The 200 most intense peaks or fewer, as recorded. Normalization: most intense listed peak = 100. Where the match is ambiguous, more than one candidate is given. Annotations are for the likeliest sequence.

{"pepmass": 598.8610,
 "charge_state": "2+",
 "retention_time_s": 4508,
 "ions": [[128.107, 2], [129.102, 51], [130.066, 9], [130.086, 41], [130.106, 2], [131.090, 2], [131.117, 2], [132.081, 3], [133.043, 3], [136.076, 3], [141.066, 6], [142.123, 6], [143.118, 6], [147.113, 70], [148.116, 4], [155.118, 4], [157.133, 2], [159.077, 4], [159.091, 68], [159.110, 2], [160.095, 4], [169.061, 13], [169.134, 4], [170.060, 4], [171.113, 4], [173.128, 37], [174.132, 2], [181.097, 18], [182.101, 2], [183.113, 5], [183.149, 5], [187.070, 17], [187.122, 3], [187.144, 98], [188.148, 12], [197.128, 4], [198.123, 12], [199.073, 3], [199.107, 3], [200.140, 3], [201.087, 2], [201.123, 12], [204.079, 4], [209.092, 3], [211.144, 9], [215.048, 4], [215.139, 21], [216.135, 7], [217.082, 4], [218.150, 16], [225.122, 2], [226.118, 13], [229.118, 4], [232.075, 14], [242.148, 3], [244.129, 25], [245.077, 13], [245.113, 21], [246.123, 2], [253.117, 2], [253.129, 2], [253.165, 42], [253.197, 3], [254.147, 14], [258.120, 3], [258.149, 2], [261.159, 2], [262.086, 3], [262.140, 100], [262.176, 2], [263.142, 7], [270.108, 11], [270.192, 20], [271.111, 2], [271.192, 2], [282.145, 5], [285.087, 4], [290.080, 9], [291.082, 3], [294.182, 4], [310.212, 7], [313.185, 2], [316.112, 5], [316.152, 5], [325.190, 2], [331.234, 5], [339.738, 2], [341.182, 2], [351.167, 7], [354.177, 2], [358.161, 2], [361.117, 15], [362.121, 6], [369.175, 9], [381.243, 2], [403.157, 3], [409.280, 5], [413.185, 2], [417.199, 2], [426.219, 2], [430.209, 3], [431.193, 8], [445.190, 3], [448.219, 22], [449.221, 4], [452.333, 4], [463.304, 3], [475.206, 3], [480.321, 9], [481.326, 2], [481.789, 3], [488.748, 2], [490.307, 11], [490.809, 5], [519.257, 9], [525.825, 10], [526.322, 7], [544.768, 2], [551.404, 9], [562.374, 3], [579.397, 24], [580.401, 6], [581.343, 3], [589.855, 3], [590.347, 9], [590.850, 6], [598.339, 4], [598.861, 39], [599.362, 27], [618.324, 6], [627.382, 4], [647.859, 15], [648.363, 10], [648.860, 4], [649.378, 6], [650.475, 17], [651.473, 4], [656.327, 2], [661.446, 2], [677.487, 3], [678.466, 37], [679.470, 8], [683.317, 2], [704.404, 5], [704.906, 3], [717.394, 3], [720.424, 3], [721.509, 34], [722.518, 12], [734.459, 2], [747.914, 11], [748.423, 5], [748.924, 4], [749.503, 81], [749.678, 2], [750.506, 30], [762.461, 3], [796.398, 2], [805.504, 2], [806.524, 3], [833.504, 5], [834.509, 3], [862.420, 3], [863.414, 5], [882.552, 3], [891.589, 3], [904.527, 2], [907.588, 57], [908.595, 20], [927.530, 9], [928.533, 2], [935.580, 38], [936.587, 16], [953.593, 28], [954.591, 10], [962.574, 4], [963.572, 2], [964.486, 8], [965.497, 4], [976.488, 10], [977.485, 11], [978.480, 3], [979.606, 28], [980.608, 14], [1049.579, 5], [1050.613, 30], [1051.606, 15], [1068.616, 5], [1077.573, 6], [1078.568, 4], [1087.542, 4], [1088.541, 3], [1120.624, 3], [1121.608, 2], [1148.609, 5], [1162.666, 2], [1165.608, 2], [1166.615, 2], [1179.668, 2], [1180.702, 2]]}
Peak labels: 129.102 y1-18 | 130.086 y1-17 | 130.106 y1-18 M+1 | 131.090 y1-17 M+1 | 143.118 int. VA-28 | 147.113 y1 | 148.116 y1 M+1 | 159.091 W immonium | 160.095 W immonium M+1 | 171.113 int. VA | 183.149 int. PI-28 | 211.144 int. PI | 244.129 y2-18 | 245.113 y2-17 | 253.165 b2-17 | 262.140 y2 | 263.142 y2 M+1 | 270.192 b2 | 310.212 int. PIV | 339.738 b6^2+ | 409.280 int. PIVV | 430.209 y3-18 | 431.193 y3-17 | 448.219 y3 | 449.221 y3 M+1 | 463.304 b4-17 | 480.321 int. PIVVA | 481.326 int. PIVVA M+1 | 519.257 y4 | 551.404 a5 | 562.374 b5-17 | 579.397 b5 | 580.401 b5 M+1 | 589.855 parent-18^2+ | 590.347 parent-17^2+ | 590.850 parent-17^2+ M+1 | 598.861 parent^2+ | 599.362 parent^2+ M+1 | 618.324 y5 | 650.475 a6 | 651.473 a6 M+1 | 661.446 b6-17 | 678.466 b6 | 679.470 b6 M+1 | 717.394 y6 | 721.509 a7 | 722.518 a7 M+1 | 749.503 b7 | 750.506 b7 M+1 | 907.588 a8 | 908.595 a8 M+1 | 927.530 y8 | 928.533 y8 M+1 | 935.580 b8 | 936.587 b8 M+1 | 1050.613 b9
Rank 1: LRPIVVAWN(deam)K - high
Modifications: deamidation on N9; Precursor error: -0.2 ppm; Matched intensity: 54%; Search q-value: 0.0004; Source protein: Extra-cytoplasmic Solute Receptor protein (bug, Q1LR19); Observed mass: 1195.707 Da; Residues the ladder does not order: L1-R2, P3-I4

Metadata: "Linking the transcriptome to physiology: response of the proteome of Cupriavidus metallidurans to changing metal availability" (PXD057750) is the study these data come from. The material is from Cupriavidus metallidurans CH34. Sample conditions: medium: Tris-buffered mineral salt medium with sodium gluconate. Protein digestion was performed with trypsin. Recorded with HCD fragmentation (instrument: Orbitrap Exploris 480).